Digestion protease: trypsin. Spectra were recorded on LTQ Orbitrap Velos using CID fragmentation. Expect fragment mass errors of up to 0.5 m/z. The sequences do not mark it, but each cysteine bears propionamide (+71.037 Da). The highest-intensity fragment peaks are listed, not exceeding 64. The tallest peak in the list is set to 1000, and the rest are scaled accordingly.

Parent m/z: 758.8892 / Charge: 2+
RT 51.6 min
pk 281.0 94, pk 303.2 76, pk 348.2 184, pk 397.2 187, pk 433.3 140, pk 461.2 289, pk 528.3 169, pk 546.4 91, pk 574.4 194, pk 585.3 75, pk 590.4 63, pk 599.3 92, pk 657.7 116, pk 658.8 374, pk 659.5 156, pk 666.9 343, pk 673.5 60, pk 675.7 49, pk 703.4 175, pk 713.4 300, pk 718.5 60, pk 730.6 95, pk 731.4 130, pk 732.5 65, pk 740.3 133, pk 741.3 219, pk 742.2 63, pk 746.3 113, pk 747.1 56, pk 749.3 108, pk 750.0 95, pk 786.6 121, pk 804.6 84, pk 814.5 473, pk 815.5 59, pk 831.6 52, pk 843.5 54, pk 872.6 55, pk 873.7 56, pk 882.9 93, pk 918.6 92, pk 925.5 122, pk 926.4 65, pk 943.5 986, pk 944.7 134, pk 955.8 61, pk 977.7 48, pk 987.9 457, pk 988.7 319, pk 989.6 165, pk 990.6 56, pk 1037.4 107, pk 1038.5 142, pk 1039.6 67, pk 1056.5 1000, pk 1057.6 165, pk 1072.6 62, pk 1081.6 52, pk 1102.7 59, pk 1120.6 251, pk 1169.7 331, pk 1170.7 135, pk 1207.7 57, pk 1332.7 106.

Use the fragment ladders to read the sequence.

Precursor m/z 758.8892, charge 2+, neutral mass 1515.764 Da.

y-ion series, C-terminus onward, starting at 19.018 (water plus a proton):
y(n) 397.2: +378.2 = a gap, not read here
y(n) 528.3: +131.1 = M
y(n) 599.3: +71.0 = A
y(n) 713.4: +114.1 = N
y(n) 814.5: +101.1 = T
y(n) 943.5: +129.0 = E
y(n) 1056.5: +113.0 = L/I
y(n) 1169.7: +113.2 = L/I
y(n) 1332.7: +163.0 = Y
MH+ exceeds the last y ion by 184.1, corresponding to perhaps A + L/I, or P + S (order unknown)

Stepping through the b ions from the N-terminus, beginning from a proton (1.007):
b(n) 348.2: +347.2 = a gap, not read here
b(n) 461.2: +113.0 = L/I
b(n) 574.4: +113.2 = L/I
b(n) 703.4: +129.0 = E
b(n) 804.6: +101.2 = T
b(n) 918.6: +114.0 = N
b(n) 989.6: +71.0 = A
b(n) 1120.6: +131.0 = M
b(n) 1207.7: +87.1 = S
Remaining mass between the last b ion and MH+ - H2O: 291.1 = perhaps K/Q + Y (order unknown)

So far the sequence reads {184.1}YLLETNAMS{291.1}, with masses in place of the unread parts. L is written for L/I.

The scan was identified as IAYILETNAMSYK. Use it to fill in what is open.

184.1 Da is IA, whose residues add up to 184.121.
291.1 Da is YK, whose residues add up to 291.158.
Its calculated mass is 1515.764 Da, and the precursor gives 1515.764.

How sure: 99%
Fragment annotation: 348.2 is b_3, 397.2 is y_3, 433.3 is a_4, 461.2 is b_4, 528.3 is y_4, 546.4 is a_5, 574.4 is b_5, 585.3 is y_10++, 599.3 is y_5, 666.9 is y_11++, 703.4 is b_6, 713.4 is y_6, 750.0 is prec-H2O++, 804.6 is b_7, 814.5 is y_7, 815.5 is y_7 13C, 918.6 is b_8, 925.5 is y_8-H2O, 943.5 is y_8, 944.7 is y_8 13C, 989.6 is b_9, 990.6 is b_9 13C, 1038.5 is y_9-H2O, 1056.5 is y_9, 1057.6 is y_9 13C, 1102.7 is b_10-H2O, 1120.6 is b_10, 1169.7 is y_10, 1170.7 is y_10 13C, 1207.7 is b_11, 1332.7 is y_11